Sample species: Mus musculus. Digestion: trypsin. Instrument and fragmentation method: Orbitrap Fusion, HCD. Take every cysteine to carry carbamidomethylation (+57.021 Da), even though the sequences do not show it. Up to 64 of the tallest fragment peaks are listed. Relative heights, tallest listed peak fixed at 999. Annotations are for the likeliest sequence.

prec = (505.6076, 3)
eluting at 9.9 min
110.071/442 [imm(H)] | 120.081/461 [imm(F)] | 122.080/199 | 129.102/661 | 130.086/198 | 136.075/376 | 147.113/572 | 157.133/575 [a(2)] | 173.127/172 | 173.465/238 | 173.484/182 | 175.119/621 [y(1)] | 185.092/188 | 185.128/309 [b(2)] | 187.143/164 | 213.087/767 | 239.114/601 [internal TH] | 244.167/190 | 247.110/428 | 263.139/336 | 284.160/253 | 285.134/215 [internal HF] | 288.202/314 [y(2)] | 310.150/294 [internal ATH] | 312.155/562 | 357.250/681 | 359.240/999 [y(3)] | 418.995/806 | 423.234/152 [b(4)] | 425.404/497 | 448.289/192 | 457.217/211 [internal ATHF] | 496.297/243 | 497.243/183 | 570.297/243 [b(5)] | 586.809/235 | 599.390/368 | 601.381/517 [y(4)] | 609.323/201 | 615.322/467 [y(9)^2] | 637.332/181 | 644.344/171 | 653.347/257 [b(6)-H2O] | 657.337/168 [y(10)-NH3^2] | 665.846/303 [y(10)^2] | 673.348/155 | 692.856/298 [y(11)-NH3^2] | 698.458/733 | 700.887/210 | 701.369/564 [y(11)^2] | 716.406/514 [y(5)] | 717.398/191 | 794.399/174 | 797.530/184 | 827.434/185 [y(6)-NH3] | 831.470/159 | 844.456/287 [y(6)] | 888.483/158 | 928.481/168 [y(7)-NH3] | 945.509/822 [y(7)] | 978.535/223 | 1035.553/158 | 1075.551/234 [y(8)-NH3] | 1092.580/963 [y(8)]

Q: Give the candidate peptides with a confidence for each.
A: LATHFTQDK(+114.04)ALR, probability 99%

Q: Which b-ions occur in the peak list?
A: b2, b4 and b5.

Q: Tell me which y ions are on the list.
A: y1, y2, y3, y4, y5, y6, y7, y8, y9, y10 and y11.

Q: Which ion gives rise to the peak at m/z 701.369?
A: m/z: 701.369 | Ion: y(11)^2 | Description: the last 11 residues (ATHFTQDKALR), charge 2+

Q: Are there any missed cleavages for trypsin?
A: There are none.